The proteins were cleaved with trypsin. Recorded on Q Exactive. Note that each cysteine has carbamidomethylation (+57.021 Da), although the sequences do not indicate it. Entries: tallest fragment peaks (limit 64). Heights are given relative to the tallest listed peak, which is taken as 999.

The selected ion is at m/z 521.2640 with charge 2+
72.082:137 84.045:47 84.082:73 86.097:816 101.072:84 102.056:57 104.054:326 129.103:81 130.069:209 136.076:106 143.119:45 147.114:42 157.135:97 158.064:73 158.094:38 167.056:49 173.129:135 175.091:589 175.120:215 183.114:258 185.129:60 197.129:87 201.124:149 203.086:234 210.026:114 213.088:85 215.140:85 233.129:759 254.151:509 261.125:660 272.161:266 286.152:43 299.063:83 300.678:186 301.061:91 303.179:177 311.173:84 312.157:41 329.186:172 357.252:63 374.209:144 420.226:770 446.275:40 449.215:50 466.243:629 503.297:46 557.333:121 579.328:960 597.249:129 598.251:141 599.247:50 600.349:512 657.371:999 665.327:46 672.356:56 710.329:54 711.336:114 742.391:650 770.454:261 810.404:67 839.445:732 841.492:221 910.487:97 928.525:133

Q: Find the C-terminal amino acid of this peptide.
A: That is arginine (R).

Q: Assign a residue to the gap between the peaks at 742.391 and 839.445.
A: With a residue mass of 97.053, proline (P) matches the gap of 97.054.

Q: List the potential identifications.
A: MAPYIYGAR
Confidence: 99%

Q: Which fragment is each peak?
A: 86.097 -> imm L/I, 104.054 -> imm M, 136.076 -> imm Y, 158.094 -> y1-NH3, 175.091 -> a2, 175.120 -> y1, 203.086 -> b2, 233.129 -> internal PY-CO, 261.125 -> internal PY, 286.152 -> y3-NH3, 303.179 -> y3, 374.209 -> internal PYI, 420.226 -> y7^2, 449.215 -> y4-NH3, 466.243 -> y4, 579.328 -> y5, 742.391 -> y6, 839.445 -> y7, 910.487 -> y8

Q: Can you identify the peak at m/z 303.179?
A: m/z 303.179 represents y3, namely the last 3 residues (GAR), charge 1+.